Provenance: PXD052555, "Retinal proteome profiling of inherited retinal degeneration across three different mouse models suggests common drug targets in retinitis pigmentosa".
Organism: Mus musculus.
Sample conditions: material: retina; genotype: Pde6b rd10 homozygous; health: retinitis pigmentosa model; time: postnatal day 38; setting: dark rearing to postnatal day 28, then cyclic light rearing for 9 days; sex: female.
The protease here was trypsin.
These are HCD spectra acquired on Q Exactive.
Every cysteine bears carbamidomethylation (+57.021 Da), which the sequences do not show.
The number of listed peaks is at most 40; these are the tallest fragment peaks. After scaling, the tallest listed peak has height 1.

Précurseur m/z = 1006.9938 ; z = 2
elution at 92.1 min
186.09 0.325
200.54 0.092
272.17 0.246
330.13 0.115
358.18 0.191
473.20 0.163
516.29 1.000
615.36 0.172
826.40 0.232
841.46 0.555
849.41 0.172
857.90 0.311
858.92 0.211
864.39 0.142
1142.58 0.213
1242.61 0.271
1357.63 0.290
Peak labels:
ion	m/z
y2	272.17
y4	516.29
y5	615.36
y7	841.46
y11	1242.61
y12	1357.63
y15++	857.90
b2	186.09
internal-PIM(+15.99)	358.18
internal-PIM(+15.99)D	473.20
Plausible peptides:
1. ANIPIM(+15.99)DTGENPEVPFPR [0.90]
Molecular formula: C88H137N23O29S; Error: +2.8 ppm; Matched intensity: 75%; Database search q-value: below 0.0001; Precursor neutral mass: 2011.973 Da